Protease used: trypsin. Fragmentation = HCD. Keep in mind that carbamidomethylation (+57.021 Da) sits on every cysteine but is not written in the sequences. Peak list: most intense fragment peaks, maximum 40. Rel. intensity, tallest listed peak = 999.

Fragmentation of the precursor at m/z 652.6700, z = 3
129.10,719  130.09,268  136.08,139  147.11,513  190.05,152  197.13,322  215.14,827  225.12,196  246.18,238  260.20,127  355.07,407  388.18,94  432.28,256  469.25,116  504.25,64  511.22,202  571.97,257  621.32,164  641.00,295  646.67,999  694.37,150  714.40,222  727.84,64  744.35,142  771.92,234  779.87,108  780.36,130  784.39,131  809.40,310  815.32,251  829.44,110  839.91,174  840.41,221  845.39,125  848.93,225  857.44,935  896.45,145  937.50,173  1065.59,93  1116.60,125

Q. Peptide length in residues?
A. It has 17 residues.

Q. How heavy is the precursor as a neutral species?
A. From (m/z − 1.00728) × 3 we get 1954.988 Da.

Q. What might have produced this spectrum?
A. ELGNDAYKKKDFDTALK [fairly high]

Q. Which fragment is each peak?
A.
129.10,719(y1-H2O)  130.09,268(y1-NH3)  136.08,139(Imm-Y)  147.11,513(y1)  190.05,152(?)  197.13,322(?)  215.14,827(a2)  225.12,196(b2-H2O)  246.18,238(?)  260.20,127(y2)  355.07,407(?)  388.18,94(?)  432.28,256(y4)  469.25,116(y8²⁺)  504.25,64(?)  511.22,202(b5-H2O)  571.97,257(y15³⁺)  621.32,164(?)  641.00,295(?)  646.67,999(precursor-H2O³⁺)  694.37,150(y6)  714.40,222(y12²⁺)  727.84,64(?)  744.35,142(?)  771.92,234(y13²⁺)  779.87,108(?)  780.36,130(?)  784.39,131(?)  809.40,310(y7)  815.32,251(?)  829.44,110(?)  839.91,174(b15-H2O²⁺)  840.41,221(b15-H2O²⁺ iso1)  845.39,125(?)  848.93,225(?)  857.44,935(y15²⁺)  896.45,145(b16-H2O²⁺)  937.50,173(y8)  1065.59,93(y9)  1116.60,125(?)